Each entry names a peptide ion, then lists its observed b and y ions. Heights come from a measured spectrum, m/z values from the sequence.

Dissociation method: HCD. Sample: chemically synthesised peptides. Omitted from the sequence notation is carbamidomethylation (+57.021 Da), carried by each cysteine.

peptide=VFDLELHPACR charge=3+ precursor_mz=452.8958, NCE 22
175.12	6	y1
247.14	111	b2
252.12	12	y4^2
320.65	24	y5^2
335.15	3	y2
362.17	29	b3
377.19	36	y6^2
406.19	4	y3
427.72	6	b7^2
441.72	46	y7^2
475.26	2	b4
476.25	1	b8^2
498.26	128	y8^2
503.24	168	y4
555.77	999	y9^2
604.30	3	b5
629.31	579	y10^2
640.30	64	y5
717.38	2	b6
753.38	19	y6
854.44	1	b7
882.43	8	y7
995.51	1	y8

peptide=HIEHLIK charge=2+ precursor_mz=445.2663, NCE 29
147.11	999	y1
251.15	324	b2
259.13	159	b4^2
260.20	349	y2
315.67	522	b5^2
372.21	62	b6^2
373.28	46	y3
380.19	283	b3
510.34	47	y4
517.25	524	b4
630.34	955	b5
639.38	364	y5
743.42	306	b6
752.47	334	y6

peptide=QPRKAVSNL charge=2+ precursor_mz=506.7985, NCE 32
132.10	164	y1
226.12	25	b2
246.14	363	y2
333.18	181	y3
340.71	27	b6^2
382.22	69	b3
384.23	109	b7^2
432.25	860	y4
441.25	999	b8^2
442.77	77	y8^2
510.31	85	b4
581.35	235	b5
631.38	30	y6
680.42	620	b6
767.45	355	b7
787.48	56	y7
881.50	180	b8
884.53	108	y8

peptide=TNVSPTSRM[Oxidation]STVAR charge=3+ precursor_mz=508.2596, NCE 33
175.12	78	y1
216.10	696	b2
246.16	6	y2
315.17	91	b3
345.22	6	y3
402.20	29	b4
418.72	3	y7^2
446.27	21	y4
462.24	22	y8^2
512.76	46	y9^2
533.30	19	y5
561.29	889	y10^2
604.81	999	y11^2
654.34	676	y12^2
711.36	94	y13^2

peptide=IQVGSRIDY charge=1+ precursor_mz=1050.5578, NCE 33
242.15	267	b2
341.22	85	b3
566.29	29	y4
641.37	272	b6
754.46	84	b7
809.42	59	y7
869.48	999	b8

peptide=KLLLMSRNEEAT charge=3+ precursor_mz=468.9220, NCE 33
120.07	999	y1
191.10	100	y2
242.19	114	b2
355.27	88	b3
360.17	9	y6^2
468.35	93	b4
478.79	38	b8^2
543.31	196	b9^2
607.83	255	b10^2
638.83	27	y11^2
643.35	93	b11^2

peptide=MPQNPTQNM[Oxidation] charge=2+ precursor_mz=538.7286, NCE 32
166.05	999	y1
229.10	26	b2
280.10	269	y2
357.16	61	b3
408.15	18	y3
471.20	349	b4
568.25	34	b5
606.26	75	y5
669.30	149	b6
797.36	109	b7
911.40	46	b8

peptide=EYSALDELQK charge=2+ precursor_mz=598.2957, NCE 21
147.11	219	y1
275.17	87	y2
293.11	246	b2
373.21	24	y6^2
380.15	52	b3
388.26	75	y3
408.73	38	y7^2
451.18	32	b4
452.24	243	y8^2
517.30	164	y4
533.77	47	y9^2
564.27	39	b5
632.33	999	y5
679.29	14	b6
745.41	780	y6
808.34	7	b7
816.45	303	y7
903.48	747	y8
921.42	12	b8
1049.48	29	b9
1066.54	12	y9

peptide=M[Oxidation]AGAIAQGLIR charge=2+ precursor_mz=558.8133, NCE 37
175.12	235	y1
219.08	665	b2
276.10	331	b3
288.20	58	y2
293.69	3	y5^2
329.21	3	y6^2
347.14	279	b4
385.75	4	y7^2
401.29	31	y3
458.31	267	y4
460.22	23	b5
531.26	5	b6
586.37	301	y5
657.40	999	y6
770.49	496	y7
841.53	242	y8
898.55	701	y9
969.58	179	y10

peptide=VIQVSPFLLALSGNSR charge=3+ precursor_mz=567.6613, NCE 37
175.12	257	y1
213.16	205	b2
262.15	99	y2
341.22	254	b3
376.19	93	y3
433.22	393	y4
440.29	101	b4
520.25	999	y5
633.33	573	y6
704.37	675	y7
771.44	232	b7
817.45	187	y8
884.52	217	b8

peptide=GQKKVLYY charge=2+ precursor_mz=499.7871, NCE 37
182.08	999	y1
186.09	241	b2
314.18	62	b3
327.72	18	b6^2
345.14	329	y2
407.25	45	y6^2
442.28	77	b4
541.35	201	b5
654.43	204	b6
685.39	53	y5
813.49	86	y6
817.49	47	b7

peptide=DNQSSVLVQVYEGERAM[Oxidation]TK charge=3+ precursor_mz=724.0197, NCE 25
147.11	201	y1
230.08	231	b2
248.16	35	y2
358.14	191	b3
445.17	132	b4
550.76	50	y9^2
664.32	287	y11^2
713.85	415	y12^2
770.40	868	y13^2
808.40	70	y7
819.93	346	y14^2
863.45	778	y15^2
906.96	999	y16^2
970.99	308	y17^2
971.48	282	b9